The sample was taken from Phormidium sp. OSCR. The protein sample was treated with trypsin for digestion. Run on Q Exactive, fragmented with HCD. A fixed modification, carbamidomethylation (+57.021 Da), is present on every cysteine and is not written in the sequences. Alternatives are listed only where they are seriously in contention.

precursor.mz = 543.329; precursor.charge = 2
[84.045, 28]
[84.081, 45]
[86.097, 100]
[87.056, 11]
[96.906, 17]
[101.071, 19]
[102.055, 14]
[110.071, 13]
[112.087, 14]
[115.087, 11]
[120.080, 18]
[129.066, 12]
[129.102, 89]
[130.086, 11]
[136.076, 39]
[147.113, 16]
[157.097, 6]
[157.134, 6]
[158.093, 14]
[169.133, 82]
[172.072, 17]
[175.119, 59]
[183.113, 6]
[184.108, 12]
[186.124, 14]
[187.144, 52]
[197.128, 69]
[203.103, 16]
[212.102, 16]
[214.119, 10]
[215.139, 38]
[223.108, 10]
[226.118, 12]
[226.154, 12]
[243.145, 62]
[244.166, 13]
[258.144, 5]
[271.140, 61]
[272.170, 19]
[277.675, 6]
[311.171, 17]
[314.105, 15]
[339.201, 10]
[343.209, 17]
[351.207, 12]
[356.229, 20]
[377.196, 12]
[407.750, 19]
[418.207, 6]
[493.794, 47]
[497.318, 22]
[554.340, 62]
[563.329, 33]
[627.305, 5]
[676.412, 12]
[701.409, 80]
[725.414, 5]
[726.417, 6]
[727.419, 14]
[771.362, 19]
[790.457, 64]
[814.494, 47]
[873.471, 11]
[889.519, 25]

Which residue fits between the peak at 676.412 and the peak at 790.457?
The peaks are 114.045 apart, matching asparagine (N) with residue mass 114.043.

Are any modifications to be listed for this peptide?
Negative.

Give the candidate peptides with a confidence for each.
VPVNIYRPK
Probability: 0.99
Alternatives: none close

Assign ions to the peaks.
86.097  imm(L/I)
129.102  y1-18
169.133  a2
197.128  b2
790.457  y6
493.794  y8(2+)
84.081  imm(K-17)
136.076  imm(Y)
563.329  y4
889.519  y7
311.171  PVN internal
147.113  y1
112.087  imm(R-17)
244.166  y2
226.154  y2-18
676.412  y5
87.056  imm(N)
130.086  y1-17

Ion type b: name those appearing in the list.
b2.

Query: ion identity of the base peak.
m/z 86.097 is due to imm(L/I), that is, the immonium ion of leucine or isoleucine.

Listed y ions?
y1, y2, y4, y5, y6, y7 and y8.

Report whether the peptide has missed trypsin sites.
None present.